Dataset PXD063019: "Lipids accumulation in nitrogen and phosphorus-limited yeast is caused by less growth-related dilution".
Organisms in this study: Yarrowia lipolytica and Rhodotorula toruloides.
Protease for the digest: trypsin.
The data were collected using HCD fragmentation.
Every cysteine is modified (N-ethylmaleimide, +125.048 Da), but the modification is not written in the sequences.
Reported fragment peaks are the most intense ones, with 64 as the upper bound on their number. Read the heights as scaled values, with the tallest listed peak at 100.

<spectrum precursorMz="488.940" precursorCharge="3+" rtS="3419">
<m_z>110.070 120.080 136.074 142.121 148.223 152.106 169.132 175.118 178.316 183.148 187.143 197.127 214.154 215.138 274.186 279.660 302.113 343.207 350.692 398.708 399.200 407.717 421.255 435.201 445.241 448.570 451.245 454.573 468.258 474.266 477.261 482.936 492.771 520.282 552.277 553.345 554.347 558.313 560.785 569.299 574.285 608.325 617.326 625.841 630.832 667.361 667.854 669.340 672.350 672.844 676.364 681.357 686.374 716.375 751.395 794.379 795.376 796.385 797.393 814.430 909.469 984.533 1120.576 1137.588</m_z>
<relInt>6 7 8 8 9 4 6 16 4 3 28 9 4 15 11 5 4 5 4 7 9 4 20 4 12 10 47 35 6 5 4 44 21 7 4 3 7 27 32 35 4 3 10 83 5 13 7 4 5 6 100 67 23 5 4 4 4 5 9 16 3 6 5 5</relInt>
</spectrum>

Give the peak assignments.
y1 175.118, y2 274.186, y3 421.255, y4 558.313, y4^2 279.660, y5 686.374, y6 814.430, y6^2 407.717, y8 984.533, y8^2 492.771, y9 1137.588, y9^2 569.299, y10^2 625.841, y11^2 676.364, y11^3 451.245, b2 215.138, y5-NH3 669.340, y9-NH3^2 560.785, y10-NH3^2 617.326, y11-H2O^2 667.361, y11-NH3^2 667.854, b2-H2O 197.127, b5-H2O 520.282, b8-H2O^2 445.241, a2 187.143, prec-H2O^3 482.936, immonium H 110.070, immonium F 120.080

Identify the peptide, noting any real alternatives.
LTLH[Oxidation]GLQQHFVR (90%)